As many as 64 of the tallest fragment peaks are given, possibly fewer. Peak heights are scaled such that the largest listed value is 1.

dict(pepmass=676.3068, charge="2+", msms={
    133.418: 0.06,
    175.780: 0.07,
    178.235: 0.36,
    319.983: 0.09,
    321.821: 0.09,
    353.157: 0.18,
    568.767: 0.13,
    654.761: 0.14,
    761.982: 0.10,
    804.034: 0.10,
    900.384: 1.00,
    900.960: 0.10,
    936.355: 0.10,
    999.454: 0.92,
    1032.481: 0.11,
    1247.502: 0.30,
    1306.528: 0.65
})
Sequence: GTGHVSSC[Carbamidomethyl]YVER
Chance of being right: 90%
Molecular formula: C55H86N18O20S; Mass error: +0.3 ppm; Share of listed intensity explained: 50%; Backbone bonds with an ion: 3 of 11; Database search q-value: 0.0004; Precursor neutral mass: 1350.599 Da; Residues the ladder does not order: G1-G3, S6-R12
Peak assignments: 353.157 -> b4, 568.767 -> y9^2+, 900.384 -> y7, 999.454 -> y8

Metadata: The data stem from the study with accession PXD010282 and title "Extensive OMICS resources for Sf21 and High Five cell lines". Species in the dataset: Spodoptera frugiperda and Trichoplusia ni. Recorded for this sample: strain: High Five; material: cells; extract: tryptic peptides, high pH reversed-phase prefractionated; method: MaxQuant Andromeda peak list, HCD FTMS. For digestion, trypsin was used. Fragments with a clear isotope pattern were recalculated as singly charged ions.